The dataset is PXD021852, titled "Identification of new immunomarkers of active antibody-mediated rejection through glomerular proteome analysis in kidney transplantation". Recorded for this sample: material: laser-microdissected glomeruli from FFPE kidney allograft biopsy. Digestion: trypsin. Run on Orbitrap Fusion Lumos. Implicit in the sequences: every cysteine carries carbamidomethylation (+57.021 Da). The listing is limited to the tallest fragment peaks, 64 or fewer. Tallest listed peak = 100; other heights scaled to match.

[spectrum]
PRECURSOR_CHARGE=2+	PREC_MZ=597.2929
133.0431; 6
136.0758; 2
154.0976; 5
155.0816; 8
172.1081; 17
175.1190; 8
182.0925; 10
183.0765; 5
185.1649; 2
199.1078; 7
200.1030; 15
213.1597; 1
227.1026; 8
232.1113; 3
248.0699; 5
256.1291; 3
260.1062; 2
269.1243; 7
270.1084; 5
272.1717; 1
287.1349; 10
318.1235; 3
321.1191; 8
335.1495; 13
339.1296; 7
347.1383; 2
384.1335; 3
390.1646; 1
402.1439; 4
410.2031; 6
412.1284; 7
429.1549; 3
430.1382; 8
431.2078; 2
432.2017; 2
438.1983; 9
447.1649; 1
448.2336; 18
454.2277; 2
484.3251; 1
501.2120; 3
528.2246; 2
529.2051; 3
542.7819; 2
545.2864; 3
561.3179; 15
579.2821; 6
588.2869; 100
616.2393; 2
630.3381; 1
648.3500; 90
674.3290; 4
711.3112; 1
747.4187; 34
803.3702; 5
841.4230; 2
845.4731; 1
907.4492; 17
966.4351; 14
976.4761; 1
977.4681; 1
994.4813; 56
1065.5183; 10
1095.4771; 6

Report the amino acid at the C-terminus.
Arginine, R.

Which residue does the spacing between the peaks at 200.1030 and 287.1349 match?
Between the peaks lies a gap of 87.0319, matching serine (S), for which the residue mass is 87.0320.

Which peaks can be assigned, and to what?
{"133.0431": "imm. C(cam)", "172.1081": "a2", "175.1190": "y1", "182.0925": "b2-H2O", "183.0765": "b2-NH3", "200.1030": "b2", "232.1113": "int(CV-CO)", "248.0699": "int(SC)", "260.1062": "int(CV)", "269.1243": "b3-H2O", "270.1084": "b3-NH3", "287.1349": "b3", "318.1235": "y2-NH3", "335.1495": "y2", "347.1383": "int(SCV)", "429.1549": "b4-H2O", "430.1382": "b4-NH3", "431.2078": "y3-NH3", "447.1649": "b4", "448.2336": "y3", "454.2277": "y7²⁺", "528.2246": "b5-H2O", "529.2051": "b5-NH3", "561.3179": "y4", "588.2869": "p-H2O²⁺", "616.2393": "b6-NH3", "630.3381": "y5-H2O", "648.3500": "y5", "747.4187": "y6", "841.4230": "b8-H2O", "907.4492": "y7", "976.4761": "y8-H2O", "994.4813": "y8", "1065.5183": "y9"}

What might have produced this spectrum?
QASCVSLLCR, 0.99

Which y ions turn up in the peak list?
y1, y2, y3, y4, y5, y6, y7, y8 and y9.

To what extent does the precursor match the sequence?
Calculated m/z 597.2919 implies an error of +1.7 ppm.

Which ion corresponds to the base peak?
Peak m/z 588.2869 -> p-H2O²⁺: the whole peptide after loss of water.